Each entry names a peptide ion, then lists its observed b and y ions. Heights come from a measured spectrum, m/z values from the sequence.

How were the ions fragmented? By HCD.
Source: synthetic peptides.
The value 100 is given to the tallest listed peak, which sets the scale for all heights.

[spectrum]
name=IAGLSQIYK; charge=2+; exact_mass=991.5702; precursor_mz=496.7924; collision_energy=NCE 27
peak_mz | relative abundance | Annotation
147.113 | 6 | y1
185.128 | 48 | b2
242.150 | 18 | b3
310.176 | 12 | y2
355.234 | 2 | b4
376.221 | 1 | y6++
423.260 | 6 | y3
440.250 | 2 | y8++
551.319 | 4 | y4
570.325 | 4 | b6
638.351 | 30 | y5
683.409 | 1 | b7
751.435 | 6 | y6
808.456 | 100 | y7
879.493 | 62 | y8

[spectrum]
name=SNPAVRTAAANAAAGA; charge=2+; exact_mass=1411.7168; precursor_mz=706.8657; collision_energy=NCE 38
peak_mz | relative abundance | Annotation
147.076 | 84 | y2
202.082 | 100 | b2
218.114 | 46 | y3
289.151 | 11 | y4
299.135 | 19 | b3
360.188 | 3 | y5
370.172 | 24 | b4
434.735 | 11 | b9++
469.241 | 11 | b5
470.254 | 24 | b10++
527.275 | 35 | b11++
545.268 | 11 | y7
562.794 | 54 | b12++
598.313 | 5 | b13++
625.342 | 19 | b6
726.389 | 11 | b7
797.426 | 27 | b8
868.464 | 38 | b9
939.501 | 76 | b10
944.491 | 11 | y11
1043.559 | 8 | y12
1053.544 | 70 | b11
1114.596 | 3 | y13
1124.581 | 32 | b12
1195.618 | 27 | b13
1211.649 | 19 | y14

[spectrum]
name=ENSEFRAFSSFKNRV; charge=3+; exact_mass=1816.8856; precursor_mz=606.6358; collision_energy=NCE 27
peak_mz | relative abundance | Annotation
118.086 | 1 | y1
244.093 | 19 | b2
258.666 | 8 | y4++
274.187 | 1 | y2
331.125 | 4 | b3
332.200 | 13 | y5++
375.716 | 19 | y6++
388.230 | 21 | y3
417.691 | 1 | b7++
419.233 | 18 | y7++
460.167 | 1 | b4
491.225 | 3 | b8++
492.767 | 6 | y8++
516.325 | 28 | y4
528.285 | 2 | y9++
534.741 | 1 | b9++
578.257 | 1 | b10++
606.336 | 43 | y10++
663.394 | 17 | y5
679.870 | 37 | y11++
744.391 | 27 | y12++
750.426 | 18 | y6
763.337 | 2 | b6
787.907 | 100 | y13++
834.374 | 3 | b7
837.458 | 19 | y7
844.929 | 24 | y14++
850.911 | 8 | b14++
981.442 | 5 | b8
984.526 | 1 | y8
1055.563 | 2 | y9
1068.474 | 2 | b9
1155.506 | 3 | b10
1302.575 | 1 | b11

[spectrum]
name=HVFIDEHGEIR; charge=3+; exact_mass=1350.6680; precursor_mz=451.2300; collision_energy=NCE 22
peak_mz | relative abundance | Annotation
175.119 | 2 | y1
237.135 | 38 | b2
288.203 | 16 | y2
306.167 | 22 | y5++
370.688 | 82 | y6++
371.182 | 17 | b6++
384.203 | 4 | b3
417.246 | 3 | y3
428.201 | 6 | y7++
439.711 | 17 | b7++
468.222 | 4 | b8++
474.267 | 38 | y4
484.743 | 9 | y8++
497.287 | 3 | b4
532.743 | 21 | b9++
558.278 | 100 | y9++
589.285 | 2 | b10++
607.812 | 43 | y10++
611.326 | 8 | y5
612.314 | 54 | b5
740.369 | 2 | y6
741.357 | 15 | b6
855.396 | 8 | y7
968.480 | 3 | y8

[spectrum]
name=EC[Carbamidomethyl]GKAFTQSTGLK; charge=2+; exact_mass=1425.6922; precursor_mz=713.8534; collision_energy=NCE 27
peak_mz | relative abundance | Annotation
147.113 | 19 | y1
260.197 | 5 | y2
290.081 | 22 | b2
317.218 | 15 | y3
347.102 | 7 | b3
418.266 | 9 | y4
475.197 | 6 | b4
505.298 | 17 | y5
540.806 | 6 | y10++
546.234 | 15 | b5
569.317 | 32 | y11++
633.357 | 17 | y6
649.332 | 56 | y12++
693.302 | 13 | b6
734.404 | 41 | y7
794.350 | 2 | b7
881.473 | 55 | y8
922.409 | 2 | b8
952.510 | 100 | y9
1080.605 | 7 | y10
1110.488 | 2 | b10
1137.626 | 36 | y11
1167.510 | 4 | b11
1280.594 | 5 | b12

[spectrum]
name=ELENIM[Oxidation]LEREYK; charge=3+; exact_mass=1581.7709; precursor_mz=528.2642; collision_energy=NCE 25
peak_mz | relative abundance | Annotation
147.113 | 3 | y1
243.134 | 6 | b2
298.164 | 2 | y4++
310.176 | 11 | y2
362.685 | 5 | y5++
419.227 | 16 | y6++
492.745 | 57 | y7++
549.287 | 42 | y8++
595.320 | 2 | y4
606.308 | 90 | y9++
670.829 | 100 | y10++
727.371 | 6 | y11++
837.446 | 2 | y6
984.482 | 1 | y7

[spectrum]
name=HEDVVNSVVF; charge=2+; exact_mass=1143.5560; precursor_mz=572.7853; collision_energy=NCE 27
peak_mz | relative abundance | Annotation
166.086 | 76 | y1
265.155 | 54 | y2
290.640 | 4 | b5++
347.661 | 10 | b6++
391.177 | 36 | b7++
440.712 | 10 | b8++
481.204 | 10 | b4
490.246 | 5 | b9++
580.273 | 26 | b5
694.315 | 23 | b6
781.348 | 74 | b7
878.462 | 8 | y8
880.416 | 100 | b8
979.484 | 31 | b9

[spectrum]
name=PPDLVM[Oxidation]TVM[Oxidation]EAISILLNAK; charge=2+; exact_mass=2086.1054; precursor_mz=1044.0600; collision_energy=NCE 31
peak_mz | relative abundance | Annotation
147.113 | 15 | y1
218.150 | 46 | y2
310.140 | 38 | b3
332.193 | 100 | y3
423.224 | 54 | b4
445.277 | 85 | y4
522.292 | 92 | b5
558.361 | 85 | y5
669.328 | 31 | b6
671.445 | 23 | y6
758.477 | 54 | y7
770.375 | 15 | b7
869.444 | 54 | b8
942.598 | 15 | y9
995.534 | 15 | y18++
1016.479 | 15 | b9
1071.641 | 15 | y10
1145.522 | 15 | b10
1216.559 | 31 | b11
1218.676 | 23 | y11
1329.643 | 23 | b12

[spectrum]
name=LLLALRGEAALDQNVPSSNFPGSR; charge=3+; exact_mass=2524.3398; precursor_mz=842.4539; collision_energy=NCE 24
peak_mz | relative abundance | Annotation
175.119 | 2 | y1
227.175 | 6 | b2
319.172 | 1 | y3
340.259 | 2 | b3
411.297 | 2 | b4
416.225 | 16 | y4
474.730 | 33 | y9++
504.814 | 2 | b10++
524.265 | 3 | y10++
563.294 | 3 | y5
618.869 | 3 | b12++
677.337 | 3 | y6
680.482 | 2 | b6
682.898 | 6 | b13++
739.920 | 17 | b14++
764.369 | 4 | y7
789.454 | 29 | b15++
851.401 | 4 | y8
866.546 | 3 | b8
937.583 | 6 | b9
948.453 | 100 | y9
1008.620 | 8 | b10
1047.522 | 6 | y10
1121.704 | 8 | b11
1161.565 | 3 | y11
1236.731 | 6 | b12
1364.790 | 2 | b13
1478.833 | 2 | b14
1577.901 | 7 | b15

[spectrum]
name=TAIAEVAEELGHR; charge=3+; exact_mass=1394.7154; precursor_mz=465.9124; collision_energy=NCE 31
peak_mz | relative abundance | Annotation
173.092 | 100 | b2
175.119 | 25 | y1
241.645 | 3 | y4++
286.176 | 17 | b3
306.167 | 2 | y5++
312.178 | 11 | y2
357.213 | 5 | b4
369.199 | 59 | y3
370.688 | 5 | y6++
406.206 | 23 | y7++
455.741 | 35 | y8++
482.283 | 41 | y4
486.256 | 6 | b5
520.262 | 30 | y9++
555.781 | 82 | y10++
585.324 | 5 | b6
611.326 | 46 | y5
612.323 | 44 | y11++
647.841 | 6 | y12++
656.361 | 2 | b7
740.369 | 53 | y6
785.404 | 1 | b8
811.406 | 96 | y7
910.474 | 35 | y8
1039.517 | 19 | y9
1110.554 | 12 | y10

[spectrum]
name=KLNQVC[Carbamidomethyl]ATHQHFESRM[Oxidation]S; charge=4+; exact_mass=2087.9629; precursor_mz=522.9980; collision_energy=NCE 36
peak_mz | relative abundance | Annotation
106.050 | 20 | y1
242.186 | 12 | b2
242.648 | 9 | b4++
253.085 | 4 | y2
292.182 | 9 | b5++
356.229 | 20 | b3
372.197 | 6 | b6++
386.668 | 15 | y6++
392.173 | 11 | y9+++
409.186 | 5 | y3
425.856 | 10 | y10+++
439.888 | 5 | b11+++
449.535 | 8 | y11+++
455.198 | 8 | y7++
458.239 | 1 | b8++
484.288 | 80 | b4
488.910 | 4 | b12+++
496.218 | 54 | y4
502.879 | 20 | y12+++
526.769 | 6 | b9++
531.925 | 9 | b13+++
535.901 | 5 | y13+++
560.935 | 1 | b14+++
578.588 | 3 | y14+++
583.356 | 49 | b5
587.757 | 53 | y9++
590.798 | 25 | b10++
616.602 | 9 | y15+++
625.261 | 43 | y5
638.280 | 50 | y10++
654.297 | 5 | y16+++
659.328 | 28 | b11++
673.799 | 69 | y11++
743.387 | 9 | b6
753.814 | 100 | y12++
772.329 | 26 | y6
797.383 | 3 | b13++
803.348 | 20 | y13++
814.424 | 5 | b7
867.378 | 5 | y14++
909.388 | 16 | y7
915.472 | 3 | b8
924.399 | 3 | y15++
1037.447 | 10 | y8
1174.506 | 1 | y9
1180.589 | 1 | b10